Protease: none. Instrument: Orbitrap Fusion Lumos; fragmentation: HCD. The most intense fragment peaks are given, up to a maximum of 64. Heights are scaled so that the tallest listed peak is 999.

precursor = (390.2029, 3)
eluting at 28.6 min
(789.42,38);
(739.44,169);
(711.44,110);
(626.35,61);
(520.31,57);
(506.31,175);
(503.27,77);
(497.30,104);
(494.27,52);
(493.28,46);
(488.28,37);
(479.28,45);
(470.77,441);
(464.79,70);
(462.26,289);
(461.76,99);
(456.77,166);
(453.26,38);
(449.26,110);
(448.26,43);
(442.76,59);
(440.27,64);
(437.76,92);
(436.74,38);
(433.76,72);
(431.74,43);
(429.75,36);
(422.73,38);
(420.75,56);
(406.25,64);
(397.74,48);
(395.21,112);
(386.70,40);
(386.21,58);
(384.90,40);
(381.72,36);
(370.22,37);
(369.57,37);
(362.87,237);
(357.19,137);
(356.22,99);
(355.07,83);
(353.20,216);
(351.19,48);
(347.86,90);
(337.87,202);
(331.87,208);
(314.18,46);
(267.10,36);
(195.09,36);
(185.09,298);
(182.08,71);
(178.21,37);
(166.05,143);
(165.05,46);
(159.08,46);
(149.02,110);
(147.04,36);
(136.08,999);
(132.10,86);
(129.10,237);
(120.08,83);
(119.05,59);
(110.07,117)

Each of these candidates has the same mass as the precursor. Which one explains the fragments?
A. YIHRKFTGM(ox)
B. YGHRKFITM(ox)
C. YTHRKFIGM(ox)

(B)
b and y ion matches: 2 for A, 5 for B and 2 for C.

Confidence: 95%
Identified fragments: 166.05 = y1; 267.10 = y2; 503.27 = y8++; 789.42 = b6; 395.21 = b6++; 494.27 = y8-H2O++; 386.21 = b6-H2O++; 386.70 = b6-NH3++; 493.28 = b8-H2O++; 351.19 = internal GHR; 479.28 = internal GHRK; 110.07 = Imm-H; 120.08 = Imm-F; 136.08 = Imm-Y